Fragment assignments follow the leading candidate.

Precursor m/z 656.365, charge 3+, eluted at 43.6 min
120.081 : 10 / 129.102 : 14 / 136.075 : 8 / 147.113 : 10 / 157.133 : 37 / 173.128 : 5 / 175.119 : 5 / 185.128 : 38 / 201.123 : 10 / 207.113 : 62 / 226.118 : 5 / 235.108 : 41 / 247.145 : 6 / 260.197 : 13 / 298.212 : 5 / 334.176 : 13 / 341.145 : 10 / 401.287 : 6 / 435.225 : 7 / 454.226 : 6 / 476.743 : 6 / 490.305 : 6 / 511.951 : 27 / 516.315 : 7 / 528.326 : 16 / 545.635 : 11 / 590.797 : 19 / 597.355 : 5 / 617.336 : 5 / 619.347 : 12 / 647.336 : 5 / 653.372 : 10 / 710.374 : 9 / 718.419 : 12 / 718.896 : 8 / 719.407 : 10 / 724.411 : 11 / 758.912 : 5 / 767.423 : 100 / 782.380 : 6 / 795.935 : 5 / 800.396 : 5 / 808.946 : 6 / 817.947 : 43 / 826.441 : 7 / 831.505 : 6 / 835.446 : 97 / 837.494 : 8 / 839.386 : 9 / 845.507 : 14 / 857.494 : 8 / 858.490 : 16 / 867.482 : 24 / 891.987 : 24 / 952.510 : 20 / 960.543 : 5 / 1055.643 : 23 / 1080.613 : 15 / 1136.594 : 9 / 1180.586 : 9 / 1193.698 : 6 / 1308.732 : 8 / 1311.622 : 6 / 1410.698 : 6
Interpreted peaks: {"147.113": "y1", "260.197": "y2", "490.305": "y4", "619.347": "y5", "718.419": "y6", "831.505": "y7", "960.543": "y8", "835.446": "y14^2", "891.987": "y15^2", "185.128": "b2", "298.212": "b3", "1136.594": "b10", "129.102": "y1-H2O", "826.441": "y14-H2O^2", "157.133": "a2"}
Hits: {"ALIPRPETEELVEMVLK": "99%"}
Modified residues: none | Elemental formula: C88H151N21O27S | Matched intensity: 30% | From protein: Release factor glutamine methyltransferase (prmC, B2ULA0) | Position in protein: 91-107 | Organism: Akkermansia muciniphila
Probable second peptide in the scan: SFVTPQDIKDLAHDILR (3+, m/z 656.69): y1 175.119, b2 235.108, b3 334.176, y3 401.287, b4 435.225, y4 516.315, y5 653.372, y6 724.411, y7 837.494, y9 1080.613, y10 1193.698, y11 1308.732

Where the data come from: Sample species: Akkermansia muciniphila ATCC BAA-835. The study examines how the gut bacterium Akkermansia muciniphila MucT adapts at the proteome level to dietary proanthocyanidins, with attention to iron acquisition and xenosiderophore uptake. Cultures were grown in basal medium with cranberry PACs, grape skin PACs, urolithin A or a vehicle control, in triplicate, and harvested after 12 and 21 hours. The protease used was trypsin. The mass spectrometer used was Orbitrap Exploris 480, with HCD as the fragmentation method.